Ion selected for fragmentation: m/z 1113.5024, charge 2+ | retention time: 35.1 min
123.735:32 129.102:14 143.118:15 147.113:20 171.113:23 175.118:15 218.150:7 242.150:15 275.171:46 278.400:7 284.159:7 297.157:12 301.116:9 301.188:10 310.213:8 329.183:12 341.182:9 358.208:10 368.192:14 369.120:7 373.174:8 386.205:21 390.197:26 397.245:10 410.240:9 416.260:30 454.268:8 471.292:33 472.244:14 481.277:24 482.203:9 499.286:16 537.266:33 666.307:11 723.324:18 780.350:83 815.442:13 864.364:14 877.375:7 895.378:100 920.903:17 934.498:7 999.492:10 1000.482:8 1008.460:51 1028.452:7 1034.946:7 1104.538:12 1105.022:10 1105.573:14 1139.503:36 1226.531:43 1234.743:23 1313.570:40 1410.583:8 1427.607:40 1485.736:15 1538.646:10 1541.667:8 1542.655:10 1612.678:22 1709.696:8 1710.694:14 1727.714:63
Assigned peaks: y9 895.378, y8 780.350, y17 1727.714, y10 1008.460, y3 275.171, y12 1226.531, y14 1427.607, y13 1313.570, y11 1139.503, a6 471.292, y5 537.266, y4 390.197, b6-H2O 481.277, b2 171.113, y16 1612.678, b5 386.205, y1 147.113, y7 723.324, y18++ 920.903, b6 499.286, a2 143.118, b3 242.150, y17-NH3 1710.694, y17++ 864.364, b5-H2O 368.192, y1-H2O 129.102, b4 329.183, y6 666.307, a4 301.188, a5 358.208, y15-NH3 1538.646, int. N(deam)GQ 301.116, y4-NH3 373.174, y17-H2O 1709.696, y14-NH3 1410.583, y9-H2O 877.375, y2 218.150, y21++ 1028.452
Leading candidate: GLASGLN(deam)GQNSSMIDGGEFDGAK, probability 0.99
Theoretical neutral mass: 2224.9906 Da | Precursor mass error: -0.2 ppm | Share of listed intensity explained: 75% | Bonds covered: 20 of 22 | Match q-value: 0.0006 | Neutral mass: 2224.990 Da | Residues the ladder does not order: G1-L2, G8-Q9

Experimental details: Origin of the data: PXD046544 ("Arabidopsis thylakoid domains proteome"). The analysed material came from Arabidopsis thaliana. The study maps the protein composition of thylakoid membrane domains (grana, grana margins or connecting domain, curvature, stroma lamellae) in Arabidopsis. Thylakoids were fractionated by digitonin solubilisation and differential centrifugation, and fractions were analysed by shotgun proteomics. The two runs here are a grana and a stroma lamellae fraction. Thylakoids from rosettes solubilised with digitonin, fractions pelleted by differential centrifugation; short SDS-PAGE, in-gel trypsin digestion; C18 nanoLC 60 min gradient, Q Exactive HF data-dependent MS/MS, iRT peptides spiked. Recorded for this sample: strain: Col-0; genotype: wild type; material: thylakoid stroma lamellae fraction. The protein sample was treated with trypsin for digestion. Fragmentation: HCD.